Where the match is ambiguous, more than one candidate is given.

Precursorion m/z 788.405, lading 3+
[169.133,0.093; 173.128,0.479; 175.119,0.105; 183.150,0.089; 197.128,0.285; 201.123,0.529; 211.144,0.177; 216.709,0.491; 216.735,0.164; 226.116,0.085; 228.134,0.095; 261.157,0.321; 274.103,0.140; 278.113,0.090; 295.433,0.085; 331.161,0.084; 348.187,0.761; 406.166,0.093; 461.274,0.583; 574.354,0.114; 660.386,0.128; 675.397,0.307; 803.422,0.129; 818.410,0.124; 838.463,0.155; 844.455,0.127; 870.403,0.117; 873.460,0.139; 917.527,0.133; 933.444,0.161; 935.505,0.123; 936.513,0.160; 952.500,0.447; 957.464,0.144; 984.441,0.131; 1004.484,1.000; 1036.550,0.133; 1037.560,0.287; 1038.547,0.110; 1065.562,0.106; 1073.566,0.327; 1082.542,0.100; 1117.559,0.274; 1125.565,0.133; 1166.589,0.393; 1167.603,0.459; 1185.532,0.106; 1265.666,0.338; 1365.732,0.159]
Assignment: LSGGGAVYHDLNNLNYTIISNK (90%)
Modified residues: none
Molecular formula: C104H163N29O34
Matched intensity: 35%
Cleavages seen: 9 of 21
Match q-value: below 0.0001
From protein: lipoate--protein ligase (IGS65_008310, A0AAX1K295)
Location: 69-90
Organism: Streptococcus mutans
Fragment matches:
173.128,a2
201.123,b2
228.134,internal GAV
261.157,y2
331.161,y3-NH3
348.187,y3
461.274,y4
574.354,y5
675.397,y6
838.463,y7
952.500,y8
1125.565,y21^2

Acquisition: Sample species: Streptococcus mutans serotype C. Recorded for this sample: material: cytoplasmic membrane; medium: Terleckyj defined medium; genotype: srtA deletion. Peptides were generated by digestion with trypsin. Recorded on Q Exactive HF.